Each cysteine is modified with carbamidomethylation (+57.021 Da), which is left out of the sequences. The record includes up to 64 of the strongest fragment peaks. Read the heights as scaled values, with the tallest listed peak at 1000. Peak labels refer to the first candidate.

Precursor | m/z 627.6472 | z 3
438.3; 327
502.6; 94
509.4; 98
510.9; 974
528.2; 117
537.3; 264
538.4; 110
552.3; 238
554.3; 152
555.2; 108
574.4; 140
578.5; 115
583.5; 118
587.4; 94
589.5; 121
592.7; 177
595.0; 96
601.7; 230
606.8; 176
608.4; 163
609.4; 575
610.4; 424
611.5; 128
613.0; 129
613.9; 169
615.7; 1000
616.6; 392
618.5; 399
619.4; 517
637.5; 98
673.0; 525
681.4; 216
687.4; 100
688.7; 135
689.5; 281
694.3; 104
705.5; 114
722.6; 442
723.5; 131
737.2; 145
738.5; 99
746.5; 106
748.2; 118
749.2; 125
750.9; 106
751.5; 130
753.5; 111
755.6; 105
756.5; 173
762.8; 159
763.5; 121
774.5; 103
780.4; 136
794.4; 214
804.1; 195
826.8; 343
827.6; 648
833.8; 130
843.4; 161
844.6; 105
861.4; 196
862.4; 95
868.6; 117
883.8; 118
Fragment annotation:
438.3	y3 +YQK
537.3	y4 +V
608.4	y5 +A
794.4	y7 +GE
510.9	y9²⁺ +PE
554.3	y10²⁺ +S
687.4	b6
774.5	b7 +S
861.4	b8 +S
637.5	b12²⁺
673.0	b13²⁺ +A
722.6	b14²⁺ +V
804.1	b15²⁺ +Y
538.4	y4 M+1
862.4	b8 M+1
Sequences that fit:
#1 TPFDILSSPEGEAVYQK [0.99]
Molecular formula: C85H129N19O29
Monoisotopic mass: 1879.9204 Da
Explained intensity: 29%
Backbone bonds with an ion: 8 of 16
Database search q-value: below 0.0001
Observed mass: 1879.920 Da
Order not fixed by the main ion series: T1-L6, P9-E10, G11-E12, Q16-K17

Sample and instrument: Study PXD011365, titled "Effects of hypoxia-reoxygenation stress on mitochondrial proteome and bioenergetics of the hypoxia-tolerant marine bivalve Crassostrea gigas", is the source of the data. The sample comes from Magallana gigas. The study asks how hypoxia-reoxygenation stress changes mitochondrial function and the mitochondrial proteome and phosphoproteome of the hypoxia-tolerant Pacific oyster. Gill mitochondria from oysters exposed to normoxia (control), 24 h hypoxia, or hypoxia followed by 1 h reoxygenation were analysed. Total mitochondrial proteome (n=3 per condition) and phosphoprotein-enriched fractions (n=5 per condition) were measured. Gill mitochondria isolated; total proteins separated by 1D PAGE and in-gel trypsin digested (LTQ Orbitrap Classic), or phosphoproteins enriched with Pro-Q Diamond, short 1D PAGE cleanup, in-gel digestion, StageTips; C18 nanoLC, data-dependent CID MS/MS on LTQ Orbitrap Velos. Proteins were cut into peptides with trypsin. Fragment m/z values are accurate only to about 0.5.